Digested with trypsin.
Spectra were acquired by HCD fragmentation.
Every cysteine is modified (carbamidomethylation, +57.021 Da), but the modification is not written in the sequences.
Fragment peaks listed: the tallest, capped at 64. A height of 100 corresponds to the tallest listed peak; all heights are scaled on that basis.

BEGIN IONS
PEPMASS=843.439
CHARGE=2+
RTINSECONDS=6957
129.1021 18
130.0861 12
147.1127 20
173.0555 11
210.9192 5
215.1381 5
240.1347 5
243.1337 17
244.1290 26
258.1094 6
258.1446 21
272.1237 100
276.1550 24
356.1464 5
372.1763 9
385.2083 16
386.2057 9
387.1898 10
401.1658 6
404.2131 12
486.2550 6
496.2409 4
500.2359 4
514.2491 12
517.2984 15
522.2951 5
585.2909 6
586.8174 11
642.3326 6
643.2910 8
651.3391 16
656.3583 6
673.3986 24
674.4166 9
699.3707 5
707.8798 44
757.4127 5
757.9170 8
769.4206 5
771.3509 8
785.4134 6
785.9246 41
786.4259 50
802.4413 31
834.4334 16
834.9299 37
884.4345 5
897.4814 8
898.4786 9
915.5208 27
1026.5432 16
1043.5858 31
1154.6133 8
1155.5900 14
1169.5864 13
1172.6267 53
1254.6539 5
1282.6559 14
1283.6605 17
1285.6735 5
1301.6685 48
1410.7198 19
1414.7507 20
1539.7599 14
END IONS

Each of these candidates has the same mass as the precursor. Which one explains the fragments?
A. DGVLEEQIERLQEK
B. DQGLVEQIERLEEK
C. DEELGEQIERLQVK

Chosen: A (DGVLEEQIERLQEK). b and y ion matches: 29 for A, 5 for B and 3 for C.

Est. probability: 0.99
Fragment matches: 129.10 -> y1-H2O+, 130.09 -> y1-NH3+, 147.11 -> y1+, 173.06 -> b2+, 215.14 -> internal-LE-CO, 243.13 -> internal-LE, 244.13 -> a3+, 258.11 -> internal-EQ, 258.14 -> y2-H2O+, 272.12 -> b3+, 276.16 -> y2+, 372.18 -> internal-LEE, 385.21 -> b4+, 386.21 -> y3-H2O+, 387.19 -> y3-NH3+, 404.21 -> y3+, 486.26 -> a5+, 496.24 -> b5-H2O+, 500.24 -> internal-LEEQ, 514.25 -> b5+, 517.30 -> y4+, 522.30 -> y8++, 585.29 -> b10++, 586.82 -> y9++, 642.33 -> y10-H2O++, 643.29 -> b6+, 651.34 -> y10++, 673.40 -> y5+, 699.37 -> y11-NH3++, 707.88 -> y11++, 757.41 -> y12++, 757.92 -> y12++ iso1, 771.35 -> b7+, 785.41 -> y6-NH3+, 785.92 -> y13++, 786.43 -> y13++ iso1, 802.44 -> y6+, 834.43 -> parent-H2O++, 834.93 -> parent-NH3++, 884.43 -> b8+, 915.52 -> y7+, 1043.59 -> y8+, 1154.61 -> y9-H2O+, 1155.59 -> y9-NH3+, 1169.59 -> b10+, 1172.63 -> y9+, 1282.66 -> b11+, 1283.66 -> y10-H2O+, 1301.67 -> y10+, 1410.72 -> b12+, 1414.75 -> y11+, 1539.76 -> b13+